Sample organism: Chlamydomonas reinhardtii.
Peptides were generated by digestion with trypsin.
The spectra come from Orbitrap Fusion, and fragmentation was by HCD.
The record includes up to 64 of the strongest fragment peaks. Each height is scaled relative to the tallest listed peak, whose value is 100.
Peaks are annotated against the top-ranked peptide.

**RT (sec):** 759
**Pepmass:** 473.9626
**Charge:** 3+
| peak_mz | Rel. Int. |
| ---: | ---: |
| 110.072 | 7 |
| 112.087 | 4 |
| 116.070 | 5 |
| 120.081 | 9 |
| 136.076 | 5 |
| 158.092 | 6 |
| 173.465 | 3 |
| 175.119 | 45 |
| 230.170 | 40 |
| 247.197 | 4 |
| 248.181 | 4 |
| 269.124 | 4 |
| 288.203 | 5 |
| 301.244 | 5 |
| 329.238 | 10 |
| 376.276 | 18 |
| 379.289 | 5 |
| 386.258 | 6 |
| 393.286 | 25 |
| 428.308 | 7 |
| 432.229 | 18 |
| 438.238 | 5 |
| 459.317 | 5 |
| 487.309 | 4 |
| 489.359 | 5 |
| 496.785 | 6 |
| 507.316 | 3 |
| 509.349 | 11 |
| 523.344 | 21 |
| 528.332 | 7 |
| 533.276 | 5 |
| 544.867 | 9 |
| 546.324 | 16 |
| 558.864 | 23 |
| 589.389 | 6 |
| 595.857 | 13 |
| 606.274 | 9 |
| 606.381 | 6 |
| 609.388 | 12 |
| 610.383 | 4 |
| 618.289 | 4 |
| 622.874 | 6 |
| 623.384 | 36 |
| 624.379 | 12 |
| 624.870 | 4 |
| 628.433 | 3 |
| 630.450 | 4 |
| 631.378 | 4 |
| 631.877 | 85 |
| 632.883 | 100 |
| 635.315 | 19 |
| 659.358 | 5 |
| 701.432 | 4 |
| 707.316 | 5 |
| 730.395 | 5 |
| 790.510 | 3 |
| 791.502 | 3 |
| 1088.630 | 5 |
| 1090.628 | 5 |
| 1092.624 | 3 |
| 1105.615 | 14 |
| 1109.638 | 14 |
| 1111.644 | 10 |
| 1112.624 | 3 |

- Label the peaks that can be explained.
  imm. R-NH3 112.087
imm. Y 136.076
y1-NH3 158.092
y1 175.119
whole tag 230.170
a1 301.244
b1 329.238
b3^2+ 393.286
b2 428.308
y6^2+ 496.785
b5^2+ 523.344
y7^2+ 546.324
b6^2+ 558.864
y5-NH3 618.289
b7^2+ 623.384
y5 635.315

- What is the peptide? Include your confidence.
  {"[+229.1629]-VVK[+229.1629]PYAER": "99%"}

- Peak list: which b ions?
  b1, b2, b3, b5, b6 and b7.

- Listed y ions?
  y1, y5, y6 and y7.